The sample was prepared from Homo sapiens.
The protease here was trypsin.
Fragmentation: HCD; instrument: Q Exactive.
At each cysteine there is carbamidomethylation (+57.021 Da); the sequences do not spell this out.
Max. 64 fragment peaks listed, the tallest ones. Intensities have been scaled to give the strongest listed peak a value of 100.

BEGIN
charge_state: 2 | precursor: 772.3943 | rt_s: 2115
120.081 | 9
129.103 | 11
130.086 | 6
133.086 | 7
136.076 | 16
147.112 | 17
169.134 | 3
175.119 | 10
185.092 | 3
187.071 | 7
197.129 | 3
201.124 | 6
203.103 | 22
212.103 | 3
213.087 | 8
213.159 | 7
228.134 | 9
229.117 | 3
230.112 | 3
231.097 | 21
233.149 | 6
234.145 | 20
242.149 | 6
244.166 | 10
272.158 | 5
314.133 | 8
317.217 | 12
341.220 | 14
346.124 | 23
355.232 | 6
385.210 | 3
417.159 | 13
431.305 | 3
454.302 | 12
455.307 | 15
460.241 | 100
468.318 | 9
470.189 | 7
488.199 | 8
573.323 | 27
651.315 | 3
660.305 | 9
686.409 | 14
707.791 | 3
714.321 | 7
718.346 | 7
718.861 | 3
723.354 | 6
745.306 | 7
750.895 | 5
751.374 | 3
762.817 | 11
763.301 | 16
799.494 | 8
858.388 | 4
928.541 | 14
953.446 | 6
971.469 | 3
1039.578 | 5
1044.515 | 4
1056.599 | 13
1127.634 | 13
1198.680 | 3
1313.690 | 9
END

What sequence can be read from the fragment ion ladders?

Since the precursor at m/z 772.3943 has charge 2+, its neutral mass is 1542.774 Da.

For the y series, read from the C-terminus and start from water plus a proton (19.018):
y1 147.112: +128.094 = K
y2 234.145: +87.033 = S
y4 460.241: +226.096 = maybe E + P; order not shown
y5 573.323: +113.082 = L/I
y6 686.409: +113.086 = L/I
y7 799.494: +113.085 = L/I
y8 928.541: +129.047 = E
y9 1056.599: +128.058 = Q
y10 1127.634: +71.035 = A
y11 1198.680: +71.046 = A
y12 1313.690: +115.010 = D
MH+ - last y ion: 230.09 = maybe E + T, or M + V; order not shown

The b ions, taken from the N-terminus, build up from a proton (1.007):
b2 231.097: +230.090 = maybe E + T, or M + V; order not shown
b3 346.124: +115.027 = D
b4 417.159: +71.035 = A
b5 488.199: +71.040 = A
b7 745.306: +257.107 = maybe A + W, or E + Q; order not shown
b8 858.388: +113.082 = L/I
b9 971.469: +113.081 = L/I

Result: [230.090]DAAQELLL[226.096]SK, incomplete where a mass is shown. Mass does not tell L from I, so L stands for either.

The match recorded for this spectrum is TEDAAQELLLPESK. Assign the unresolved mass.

Gap 230.090 -> TE (230.090)
Gap 226.096 -> PE (226.095)
Calculated mass 1542.778 Da; observed 1542.774 Da.

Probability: 0.99
Ion assignments: 129.103 = y1-H2O, 130.086 = y1-NH3, 147.112 = y1, 187.071 = internal-DA, 203.103 = a2, 213.087 = b2-H2O, 231.097 = b2, 234.145 = y2, 314.133 = internal-PES, 346.124 = b3, 417.159 = b4, 460.241 = y4, 470.189 = b5-H2O, 488.199 = b5, 573.323 = y5, 686.409 = y6, 745.306 = b7, 799.494 = y7, 858.388 = b8, 928.541 = y8, 953.446 = b9-H2O, 971.469 = b9, 1039.578 = y9-NH3, 1056.599 = y9, 1127.634 = y10, 1198.680 = y11, 1313.690 = y12